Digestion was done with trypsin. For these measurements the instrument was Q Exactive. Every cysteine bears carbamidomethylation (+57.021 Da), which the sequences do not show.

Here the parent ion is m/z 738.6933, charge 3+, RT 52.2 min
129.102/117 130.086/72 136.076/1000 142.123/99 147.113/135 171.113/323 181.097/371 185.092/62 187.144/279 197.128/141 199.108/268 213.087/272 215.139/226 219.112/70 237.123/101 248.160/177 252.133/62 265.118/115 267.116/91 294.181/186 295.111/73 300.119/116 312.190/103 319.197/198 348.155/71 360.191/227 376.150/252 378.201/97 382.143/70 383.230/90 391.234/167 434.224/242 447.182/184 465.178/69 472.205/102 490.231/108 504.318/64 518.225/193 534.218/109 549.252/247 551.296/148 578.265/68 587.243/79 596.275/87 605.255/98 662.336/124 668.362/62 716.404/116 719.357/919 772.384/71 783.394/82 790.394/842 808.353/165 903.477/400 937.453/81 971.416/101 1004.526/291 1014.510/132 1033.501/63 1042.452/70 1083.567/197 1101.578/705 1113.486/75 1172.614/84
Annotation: 147.113 y1; 248.160 y2; 319.197 y3; 434.224 y4; 549.252 y5; 662.336 y6; 719.357 y7; 790.394 y8; 903.477 y9; 1004.526 y10; 1101.578 y11; 551.296 y11++; 1172.614 y12; 215.139 b2; 378.201 b3; 596.275 b5; 808.353 b7; 971.416 b8; 1042.452 b9; 1113.486 b10; 129.102 y1-H2O; 130.086 y1-NH3; 772.384 y8-H2O; 1083.567 y11-H2O; 197.128 b2-H2O; 360.191 b3-H2O; 578.265 b5-H2O; 187.144 a2; 171.113 int. GL; 181.097 int. PT-H2O; 185.092 int. SP; 199.108 int. PT; 213.087 int. PD; 237.123 int. TY-CO; 265.118 int. TY; 267.116 int. YM-CO; 294.181 int. PTL-H2O; 295.111 int. YM; 300.119 int. SPD; 312.190 int. PTL; 376.150 int. PDY; 382.143 int. YMS; 383.230 int. APTL; 518.225 int. PDYAA; 136.076 Imm-Y
Candidates, best first:
#1 ITYMSPDYAAPTLAGLDDATK, 99%
PTMs: none; Chemical formula: C98H152N22O34S; Monoisotopic mass: 2213.0562 Da; Precursor error: +0.8 ppm; Explained intensity: 85%; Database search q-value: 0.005; Neutral mass: 2213.058 Da; Order not fixed by the main ion series: I1-T2, M4-S5, P6-D7